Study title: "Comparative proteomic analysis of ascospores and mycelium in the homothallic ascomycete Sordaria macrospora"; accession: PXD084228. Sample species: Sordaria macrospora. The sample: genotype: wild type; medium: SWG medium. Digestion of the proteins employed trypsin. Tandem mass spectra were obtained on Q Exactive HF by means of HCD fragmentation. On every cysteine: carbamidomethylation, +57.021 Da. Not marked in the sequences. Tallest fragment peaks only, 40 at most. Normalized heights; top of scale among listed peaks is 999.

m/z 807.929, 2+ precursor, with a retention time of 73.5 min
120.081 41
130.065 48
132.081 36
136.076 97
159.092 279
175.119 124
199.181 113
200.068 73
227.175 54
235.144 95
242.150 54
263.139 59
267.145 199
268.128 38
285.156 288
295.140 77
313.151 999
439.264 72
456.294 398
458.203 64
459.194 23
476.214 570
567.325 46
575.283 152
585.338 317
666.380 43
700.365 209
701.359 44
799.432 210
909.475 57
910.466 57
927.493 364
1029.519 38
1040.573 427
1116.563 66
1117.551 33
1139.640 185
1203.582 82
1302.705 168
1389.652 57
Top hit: [Formyl]-NGIYVIQVDEPALR (fairly confident)
Mods: formylation on the N-terminus; Chemical formula: C72H115N19O23; Monoisotopic mass: 1613.8413 Da; Explained intensity: 82%; Backbone bonds with an ion: 10 of 13; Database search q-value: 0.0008; From protein: 5-methyltetrahydropteroyltriglutamate--homocysteine S-methyltransferase (SMACR_05345, A0A8S8ZWH3); Protein positions: 601-614; Species: Sordaria macrospora; Stretches of unproven order: N1-G2, P11-L13
Explained peaks: immonium Y = 136.076 | y1+ = 175.119 | b2+ = 200.068 | internal YV-CO = 235.144 | internal IQ = 242.150 | internal YV = 263.139 | a3+ = 285.156 | b3-H2O+ = 295.140 | b3+ = 313.151 | y4-NH3+ = 439.264 | y4+ = 456.294 | b4-H2O+ = 458.203 | b4-NH3+ = 459.194 | b4+ = 476.214 | y5-H2O+ = 567.325 | b5+ = 575.283 | y5+ = 585.338 | y6+ = 700.365 | y7+ = 799.432 | y8-H2O+ = 909.475 | y8-NH3+ = 910.466 | y8+ = 927.493 | y9+ = 1040.573 | y10+ = 1139.640 | y11+ = 1302.705